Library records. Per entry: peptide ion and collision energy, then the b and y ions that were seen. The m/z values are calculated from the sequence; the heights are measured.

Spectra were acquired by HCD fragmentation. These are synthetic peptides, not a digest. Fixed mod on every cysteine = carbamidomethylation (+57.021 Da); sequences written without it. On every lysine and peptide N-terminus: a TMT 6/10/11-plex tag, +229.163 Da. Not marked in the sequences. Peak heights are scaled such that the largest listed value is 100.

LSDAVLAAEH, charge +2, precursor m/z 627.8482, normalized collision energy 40
[156.077,100%] = y1
[285.119,9%] = y2
[343.254,18%] = b1
[356.156,6%] = y3
[427.194,4%] = y4
[430.286,4%] = b2
[540.278,2%] = y5
[545.313,40%] = b3
[616.350,47%] = b4
[715.419,66%] = b5
[828.503,28%] = b6
[899.540,15%] = b7
[970.577,6%] = b8

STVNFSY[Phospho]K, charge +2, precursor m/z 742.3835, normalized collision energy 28
[317.202,67%] = b1
[376.276,43%] = y1
[418.250,62%] = b2
[484.228,3%] = y5(2+)
[517.318,100%] = b3
[619.305,20%] = y2
[631.361,58%] = b4
[706.337,49%] = y3
[778.430,28%] = b5
[853.406,32%] = y4
[967.449,57%] = y5
[1066.517,19%] = y6
[1108.491,5%] = b7
[1167.565,22%] = y7

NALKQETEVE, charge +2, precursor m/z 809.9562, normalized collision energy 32
[148.060,1%] = y1
[247.129,2%] = y2
[344.213,8%] = b1
[415.250,8%] = b2
[507.329,6%] = b5(2+)
[528.334,9%] = b3
[571.850,31%] = b6(2+)
[622.374,23%] = b7(2+)
[686.895,100%] = b8(2+)
[736.430,51%] = b9(2+)
[885.592,4%] = b4
[1013.651,2%] = b5
[1091.578,10%] = y7
[1142.693,3%] = b6
[1204.662,7%] = y8
[1243.741,2%] = b7
[1275.699,9%] = y9
[1372.784,3%] = b8

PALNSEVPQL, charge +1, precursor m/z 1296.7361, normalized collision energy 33
[357.213,7%] = y3
[398.260,12%] = b2
[511.344,15%] = b3
[625.387,15%] = b4
[712.419,11%] = b5
[841.462,100%] = b6
[940.530,70%] = b7
[1037.583,1%] = b8
[1165.641,4%] = b9

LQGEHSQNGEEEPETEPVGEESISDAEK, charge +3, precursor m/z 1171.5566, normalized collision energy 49
[343.254,35%] = b1
[376.276,26%] = y1
[397.722,23%] = b5(2+)
[441.238,13%] = b6(2+)
[471.313,31%] = b2
[505.318,10%] = y2
[528.334,27%] = b3
[562.288,3%] = b8(2+)
[576.355,25%] = y3
[590.799,5%] = b9(2+)
[655.320,2%] = b10(2+)
[657.377,100%] = b4
[691.382,5%] = y4
[778.414,14%] = y5
[794.436,24%] = b5
[881.468,10%] = b6
[891.498,2%] = y6
[978.531,2%] = y7
[1009.526,3%] = b7
[1107.573,2%] = y8
[1123.569,3%] = b8
[1293.637,2%] = y10
[1309.633,2%] = b10

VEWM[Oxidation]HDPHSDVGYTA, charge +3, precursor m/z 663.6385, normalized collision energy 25
[191.103,97%] = y2
[329.239,1%] = b1
[354.166,4%] = y3
[458.281,4%] = b2
[510.256,1%] = y5
[522.245,45%] = b6(2+)
[639.300,13%] = b8(2+)
[644.361,3%] = b3
[682.816,5%] = b9(2+)
[740.330,24%] = b10(2+)
[789.864,22%] = b11(2+)
[791.396,4%] = b4
[818.375,100%] = b12(2+)
[899.906,78%] = b13(2+)
[946.427,4%] = y9
[950.430,3%] = b14(2+)
[1043.482,20%] = b6

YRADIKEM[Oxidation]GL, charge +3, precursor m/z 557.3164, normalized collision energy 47
[132.102,16%] = y1
[189.123,14%] = y2
[275.171,21%] = b2(2+)
[310.690,3%] = b3(2+)
[368.203,100%] = b4(2+)
[424.745,6%] = b5(2+)
[549.335,4%] = b2
[620.372,4%] = b3
[735.399,18%] = b4
[848.483,13%] = b5

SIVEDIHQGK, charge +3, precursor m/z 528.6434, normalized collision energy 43
[217.152,1%] = y2(2+)
[317.202,16%] = b1
[349.711,17%] = y4(2+)
[376.276,58%] = y1
[430.286,27%] = b2
[433.297,60%] = y2
[529.355,18%] = b3
[561.356,52%] = y3
[658.397,13%] = b4
[698.415,7%] = y4
[773.424,100%] = b5
[886.508,12%] = b6

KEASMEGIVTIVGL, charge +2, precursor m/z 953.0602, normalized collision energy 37
[132.102,1%] = y1
[189.123,4%] = y2
[288.192,4%] = y3
[587.428,4%] = b1
[596.326,100%] = b7(2+)
[652.868,70%] = b8(2+)
[702.402,33%] = b9(2+)
[716.471,3%] = b2
[752.926,13%] = b10(2+)
[787.508,2%] = b3
[874.540,2%] = b4
[1005.580,2%] = b5
[1134.623,3%] = b6
[1191.644,8%] = b7
[1304.728,5%] = b8
[1403.797,2%] = b9

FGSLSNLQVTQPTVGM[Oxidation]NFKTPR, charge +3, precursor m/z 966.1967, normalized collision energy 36
[175.119,16%] = y1
[272.172,22%] = y2
[373.219,4%] = y3
[377.239,8%] = b1
[434.260,4%] = b2
[496.298,4%] = y6(2+)
[521.292,20%] = b3
[634.376,29%] = b4
[721.408,24%] = b5
[730.477,8%] = y4
[746.911,10%] = y11(2+)
[835.451,100%] = b6
[948.535,59%] = b7
[991.589,6%] = y6
[1076.594,59%] = b8
[1175.662,22%] = b9
[1195.646,4%] = y8
[1260.676,10%] = y21(2+)
[1276.710,12%] = b10
[1404.768,12%] = b11
[1492.814,12%] = y11

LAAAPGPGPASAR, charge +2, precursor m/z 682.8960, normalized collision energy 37
[175.119,29%] = y1
[246.156,5%] = y2
[328.180,2%] = y7(2+)
[333.188,4%] = y3
[343.254,64%] = b1
[405.217,3%] = y9(2+)
[414.291,64%] = b2
[485.328,91%] = b3
[501.278,7%] = y5
[556.366,99%] = b4
[558.299,3%] = y6
[653.418,2%] = b5
[655.352,12%] = y7
[710.440,31%] = b6
[712.374,10%] = y8
[809.426,100%] = y9
[864.514,19%] = b8
[880.464,30%] = y10
[951.501,33%] = y11
[1022.538,60%] = y12
[1032.604,3%] = b10
[1119.636,2%] = b11

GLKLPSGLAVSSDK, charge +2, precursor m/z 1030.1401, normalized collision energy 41
[287.192,14%] = b1
[376.276,72%] = y1
[400.276,19%] = b2
[491.303,9%] = y2
[556.366,6%] = b7(2+)
[578.335,12%] = y3
[612.908,8%] = b8(2+)
[648.426,7%] = b9(2+)
[665.367,28%] = y4
[697.960,2%] = b10(2+)
[757.534,100%] = b3
[764.435,11%] = y5
[830.506,2%] = y12(2+)
[835.472,11%] = y6
[870.618,47%] = b4
[948.556,4%] = y7
[967.670,2%] = b5
[1005.578,8%] = y8
[1054.703,5%] = b6
[1092.610,5%] = y9
[1111.724,9%] = b7
[1189.663,43%] = y10
[1224.808,11%] = b8
[1295.845,12%] = b9
[1302.747,7%] = y11
[1394.914,6%] = b10
[1481.946,2%] = b11
[1684.005,5%] = b13

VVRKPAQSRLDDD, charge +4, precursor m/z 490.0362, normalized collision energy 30
[134.045,53%] = y1
[249.072,33%] = y2
[292.708,40%] = b3(2+)
[314.560,100%] = b4(3+)
[329.239,20%] = b1
[370.590,13%] = b6(3+)
[413.276,33%] = b7(3+)
[494.321,13%] = b9(3+)
[508.736,20%] = y9(2+)
[543.635,13%] = y12(3+)
[687.365,13%] = y10(2+)
[720.316,27%] = y6
[848.374,20%] = y7
[1016.464,33%] = y9